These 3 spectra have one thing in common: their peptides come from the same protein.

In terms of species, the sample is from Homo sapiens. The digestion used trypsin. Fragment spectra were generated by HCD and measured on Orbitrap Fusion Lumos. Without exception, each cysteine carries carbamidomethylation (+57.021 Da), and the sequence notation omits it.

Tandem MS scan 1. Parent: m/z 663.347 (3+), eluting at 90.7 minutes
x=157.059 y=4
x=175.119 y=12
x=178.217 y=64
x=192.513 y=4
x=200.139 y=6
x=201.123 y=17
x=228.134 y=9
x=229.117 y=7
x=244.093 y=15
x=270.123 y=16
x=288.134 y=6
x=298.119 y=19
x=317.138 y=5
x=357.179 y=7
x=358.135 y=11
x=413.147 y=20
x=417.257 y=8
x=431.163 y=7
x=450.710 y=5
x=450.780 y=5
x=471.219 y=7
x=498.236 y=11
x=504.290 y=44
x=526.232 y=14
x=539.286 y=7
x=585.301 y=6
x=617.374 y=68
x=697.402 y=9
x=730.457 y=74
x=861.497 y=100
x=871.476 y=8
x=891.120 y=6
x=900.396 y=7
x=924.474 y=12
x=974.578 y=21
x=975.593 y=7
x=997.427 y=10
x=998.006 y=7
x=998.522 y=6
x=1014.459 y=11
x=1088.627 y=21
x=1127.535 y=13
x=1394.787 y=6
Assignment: EWDLLNENIMLLSK[+114.0429]R, probability 99%
Annotated peaks:
m/z 175.119: y_1
m/z 200.139: internal LN-CO
m/z 201.123: internal LS
m/z 228.134: internal LN
m/z 229.117: internal DL
m/z 244.093: internal NE
m/z 288.134: a_2
m/z 298.119: b_2-H2O
m/z 357.179: internal LNE
m/z 358.135: internal NEN
m/z 413.147: b_3-H2O
m/z 417.257: y_2
m/z 471.219: internal LNEN
m/z 504.290: y_3
m/z 526.232: b_4-H2O
m/z 617.374: y_4
m/z 730.457: y_5
m/z 861.497: y_6
m/z 974.578: y_7
m/z 997.427: b_8-NH3
m/z 1014.459: b_8
m/z 1088.627: y_8
m/z 1127.535: b_9

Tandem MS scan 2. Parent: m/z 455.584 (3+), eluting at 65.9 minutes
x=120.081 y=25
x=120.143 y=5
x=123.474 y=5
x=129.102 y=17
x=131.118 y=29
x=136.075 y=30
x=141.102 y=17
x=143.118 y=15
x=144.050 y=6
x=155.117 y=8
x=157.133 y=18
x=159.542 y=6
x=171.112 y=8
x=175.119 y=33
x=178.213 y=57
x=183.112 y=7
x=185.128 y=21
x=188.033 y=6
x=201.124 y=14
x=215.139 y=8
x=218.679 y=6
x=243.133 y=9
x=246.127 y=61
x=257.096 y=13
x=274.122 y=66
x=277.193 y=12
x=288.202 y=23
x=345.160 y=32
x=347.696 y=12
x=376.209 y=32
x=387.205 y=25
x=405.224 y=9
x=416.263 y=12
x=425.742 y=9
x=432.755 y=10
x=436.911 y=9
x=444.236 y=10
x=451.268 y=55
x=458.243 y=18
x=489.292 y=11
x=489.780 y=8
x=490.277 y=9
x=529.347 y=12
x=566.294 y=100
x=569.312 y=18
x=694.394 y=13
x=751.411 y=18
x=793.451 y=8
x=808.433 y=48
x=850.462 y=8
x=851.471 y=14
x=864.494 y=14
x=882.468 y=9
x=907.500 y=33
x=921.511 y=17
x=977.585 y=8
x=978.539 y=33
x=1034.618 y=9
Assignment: LCLAVK[+114.0429]DYIR, probability 99%
Annotated peaks:
m/z 136.075: immonium Y
m/z 143.118: internal AV-CO
m/z 157.133: internal LA-CO
m/z 171.112: internal AV
m/z 175.119: y_1
m/z 185.128: internal LA
m/z 246.127: a_2
m/z 274.122: b_2
m/z 288.202: y_2
m/z 345.160: internal CLA
m/z 387.205: b_3
m/z 451.268: y_3
m/z 458.243: b_4
m/z 566.294: y_4
m/z 808.433: y_5
m/z 907.500: y_6
m/z 978.539: y_7

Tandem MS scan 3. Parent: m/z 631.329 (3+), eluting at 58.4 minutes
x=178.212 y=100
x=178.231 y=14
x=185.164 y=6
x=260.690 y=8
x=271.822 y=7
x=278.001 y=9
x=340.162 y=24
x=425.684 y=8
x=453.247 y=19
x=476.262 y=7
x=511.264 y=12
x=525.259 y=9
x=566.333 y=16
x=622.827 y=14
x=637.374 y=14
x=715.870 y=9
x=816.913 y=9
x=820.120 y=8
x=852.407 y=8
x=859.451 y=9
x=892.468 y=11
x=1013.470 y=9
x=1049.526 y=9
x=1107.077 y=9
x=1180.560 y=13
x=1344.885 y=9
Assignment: TTHLIAK[+114.0429]EEMIHNLQ, probability 99%
Annotated peaks:
m/z 340.162: b_3
m/z 453.247: b_4
m/z 511.264: y_4
m/z 566.333: b_5
m/z 637.374: b_6
m/z 816.913: b_13(2+)
m/z 1013.470: y_8

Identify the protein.
26S proteasome non-ATPase regulatory subunit 12 (PSMD12, O00232).

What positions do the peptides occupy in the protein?
EWDLLNENIMLLSKR (79-93), LCLAVKDYIR (192-201), TTHLIAKEEMIHNLQ (442-456).

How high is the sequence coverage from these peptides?
Of 456 residues, they cover 40 (9%).